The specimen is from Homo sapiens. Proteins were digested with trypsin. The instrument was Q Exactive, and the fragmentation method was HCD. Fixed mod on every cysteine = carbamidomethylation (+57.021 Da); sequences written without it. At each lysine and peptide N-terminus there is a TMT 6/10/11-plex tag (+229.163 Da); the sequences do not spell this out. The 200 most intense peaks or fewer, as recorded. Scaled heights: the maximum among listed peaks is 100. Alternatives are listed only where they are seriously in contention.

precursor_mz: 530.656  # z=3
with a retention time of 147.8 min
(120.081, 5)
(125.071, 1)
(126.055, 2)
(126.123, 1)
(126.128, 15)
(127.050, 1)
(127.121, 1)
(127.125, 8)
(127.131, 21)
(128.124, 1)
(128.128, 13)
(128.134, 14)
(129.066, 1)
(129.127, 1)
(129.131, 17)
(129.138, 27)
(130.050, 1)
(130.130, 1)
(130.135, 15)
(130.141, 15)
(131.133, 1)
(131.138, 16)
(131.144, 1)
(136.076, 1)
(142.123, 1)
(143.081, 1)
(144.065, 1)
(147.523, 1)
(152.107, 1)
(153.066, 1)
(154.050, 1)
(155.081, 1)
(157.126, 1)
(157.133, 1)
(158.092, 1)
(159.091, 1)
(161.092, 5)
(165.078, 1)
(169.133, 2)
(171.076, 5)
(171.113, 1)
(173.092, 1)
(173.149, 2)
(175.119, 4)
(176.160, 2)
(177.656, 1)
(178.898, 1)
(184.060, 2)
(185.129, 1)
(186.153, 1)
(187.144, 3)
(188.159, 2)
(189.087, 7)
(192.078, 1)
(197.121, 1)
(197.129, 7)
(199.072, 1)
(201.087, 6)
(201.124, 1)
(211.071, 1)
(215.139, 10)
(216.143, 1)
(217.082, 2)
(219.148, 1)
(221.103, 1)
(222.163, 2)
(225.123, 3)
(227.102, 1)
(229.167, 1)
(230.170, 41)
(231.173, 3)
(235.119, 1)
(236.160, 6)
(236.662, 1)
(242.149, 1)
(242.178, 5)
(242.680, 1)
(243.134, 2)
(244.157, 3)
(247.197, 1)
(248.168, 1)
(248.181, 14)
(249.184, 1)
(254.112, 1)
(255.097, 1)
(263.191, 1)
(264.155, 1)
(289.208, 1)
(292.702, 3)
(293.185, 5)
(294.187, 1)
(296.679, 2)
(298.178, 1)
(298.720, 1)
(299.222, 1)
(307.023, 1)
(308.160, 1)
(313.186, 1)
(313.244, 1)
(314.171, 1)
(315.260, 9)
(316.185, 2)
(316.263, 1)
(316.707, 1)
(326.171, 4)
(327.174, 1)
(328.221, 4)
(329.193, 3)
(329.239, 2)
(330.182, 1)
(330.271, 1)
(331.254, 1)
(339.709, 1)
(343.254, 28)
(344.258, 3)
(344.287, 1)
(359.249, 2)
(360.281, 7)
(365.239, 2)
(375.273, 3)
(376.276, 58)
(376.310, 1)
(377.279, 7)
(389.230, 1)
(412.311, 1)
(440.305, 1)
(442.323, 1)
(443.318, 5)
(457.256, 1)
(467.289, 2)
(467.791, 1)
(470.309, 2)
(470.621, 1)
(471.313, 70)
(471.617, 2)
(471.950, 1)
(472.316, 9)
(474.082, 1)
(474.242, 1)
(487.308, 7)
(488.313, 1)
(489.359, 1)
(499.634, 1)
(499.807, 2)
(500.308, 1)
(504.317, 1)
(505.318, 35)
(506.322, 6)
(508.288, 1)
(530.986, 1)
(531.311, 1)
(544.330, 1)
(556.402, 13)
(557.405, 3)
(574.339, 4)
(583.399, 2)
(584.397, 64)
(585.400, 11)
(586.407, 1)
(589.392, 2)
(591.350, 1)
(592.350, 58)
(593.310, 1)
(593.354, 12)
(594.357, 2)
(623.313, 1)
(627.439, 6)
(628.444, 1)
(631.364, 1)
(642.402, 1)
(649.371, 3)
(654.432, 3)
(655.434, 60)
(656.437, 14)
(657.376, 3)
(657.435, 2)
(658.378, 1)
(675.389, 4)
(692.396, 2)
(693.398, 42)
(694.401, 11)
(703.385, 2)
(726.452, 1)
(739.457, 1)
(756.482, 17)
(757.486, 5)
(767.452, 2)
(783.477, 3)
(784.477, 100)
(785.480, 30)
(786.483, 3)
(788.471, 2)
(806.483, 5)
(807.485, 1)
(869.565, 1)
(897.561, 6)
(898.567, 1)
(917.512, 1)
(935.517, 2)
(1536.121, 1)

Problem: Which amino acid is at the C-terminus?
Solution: That is lysine (K).

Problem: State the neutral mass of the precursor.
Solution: 1588.946 Da, calculated as (m/z − 1.00728) × 3.

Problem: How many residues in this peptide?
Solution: It contains 10 residues.

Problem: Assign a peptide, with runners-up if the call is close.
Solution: IQLAEITSEK
Posterior probability: 99%

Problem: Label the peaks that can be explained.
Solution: 784.477 is b5; 471.313 is b2; 584.397 is b3; 655.434 is b4; 592.350 is y3; 376.276 is y1; 693.398 is y4; 230.170 is tag ion; 505.318 is y2; 785.480 is b5 M+1; 343.254 is b1; 129.138 is tag reporter; 127.131 is tag reporter; 129.131 is tag reporter; 756.482 is a5; 131.138 is tag reporter; 130.135 is tag reporter; 126.128 is tag reporter; 130.141 is tag reporter; 128.134 is tag reporter; 656.437 is b4 M+1; 128.128 is tag reporter; 556.402 is a3; 593.354 is y3 M+1; 585.400 is b3 M+1; 694.401 is y4 M+1; 215.139 is IT internal; 315.260 is a1; 472.316 is b2 M+1; 127.125 is tag reporter; 487.308 is y2-18; 189.087 is TS internal; 377.279 is y1 M+1; 197.129 is IT-18 internal; 506.322 is y2 M+1; 201.087 is AE internal; 897.561 is b6; 627.439 is a4; 171.076 is TS-18 internal; 757.486 is a5 M+1; 806.483 is y5; 443.318 is a2; 161.092 is TS-28 internal; 574.339 is y3-18; 675.389 is y4-18; 344.258 is b1 M+1; 225.123 is EI-18 internal; 786.483 is b5 M+2; 231.173 is tag ion M+1; 187.144 is IT-28 internal; 557.405 is a3 M+1; 244.157 is y2-18^2+; 296.679 is y3^2+; 788.471 is y5-18; 217.082 is SE internal; 657.435 is b4 M+2; 935.517 is y6; 594.357 is y3 M+2; 359.249 is y1-17; 767.452 is b5-17; 243.134 is EI internal; 898.567 is b6 M+1; 628.444 is a4 M+1; 199.072 is SE-18 internal; 869.565 is a6; 242.149 is QL internal; 129.127 is tag reporter; 807.485 is y5 M+1; 173.092 is AE-28 internal; 917.512 is y6-18; 185.129 is LA internal; 216.143 is IT internal M+1; 130.130 is tag reporter; 313.186 is QLA internal; 488.313 is y2-18 M+1; 586.407 is b3 M+2; 128.124 is tag reporter; 126.123 is tag reporter; 131.144 is tag reporter; 314.171 is LAE internal; 131.133 is tag reporter; 127.121 is tag reporter; 316.263 is a1 M+1; 157.133 is LA-28 internal

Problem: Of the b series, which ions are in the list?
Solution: b1, b2, b3, b4, b5 and b6.

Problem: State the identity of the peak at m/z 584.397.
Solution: The peak at m/z 584.397 is the ion b3, which here means the first 3 residues (IQL), charge 1+.

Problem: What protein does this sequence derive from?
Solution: GRIP and coiled-coil domain-containing protein 2 (GCC2, Q8IWJ2), residues 1265 to 1274.

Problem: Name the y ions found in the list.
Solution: y1, y2, y3, y4, y5 and y6.